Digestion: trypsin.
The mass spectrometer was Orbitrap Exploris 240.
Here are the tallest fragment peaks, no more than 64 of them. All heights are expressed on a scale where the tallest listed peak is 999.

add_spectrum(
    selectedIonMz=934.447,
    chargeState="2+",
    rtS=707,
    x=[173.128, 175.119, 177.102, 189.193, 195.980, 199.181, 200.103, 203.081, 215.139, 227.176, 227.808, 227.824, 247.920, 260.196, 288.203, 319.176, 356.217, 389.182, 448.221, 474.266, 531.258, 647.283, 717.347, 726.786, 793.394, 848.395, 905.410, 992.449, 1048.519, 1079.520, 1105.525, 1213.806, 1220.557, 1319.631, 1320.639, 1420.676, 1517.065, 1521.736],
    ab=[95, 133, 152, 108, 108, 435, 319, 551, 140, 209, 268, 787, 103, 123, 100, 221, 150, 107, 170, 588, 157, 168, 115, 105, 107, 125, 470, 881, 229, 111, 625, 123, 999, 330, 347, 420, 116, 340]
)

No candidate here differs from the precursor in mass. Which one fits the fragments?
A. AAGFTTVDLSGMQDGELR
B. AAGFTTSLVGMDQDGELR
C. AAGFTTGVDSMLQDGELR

Best fit: A
Totals of matched b and y ions: 14 for A, 9 for B and 10 for C.

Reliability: firm
Fragment assignments: 175.119 -> y1+ | 288.203 -> y2+ | 474.266 -> y4+ | 717.347 -> y6+ | 848.395 -> y7+ | 905.410 -> y8+ | 992.449 -> y9+ | 1105.525 -> y10+ | 1220.557 -> y11+ | 1319.631 -> y12+ | 1420.676 -> y13+ | 1521.736 -> y14+ | 200.103 -> b3+ | 448.221 -> b5+ | 531.258 -> b6-H2O+ | 1320.639 -> y12+ 13C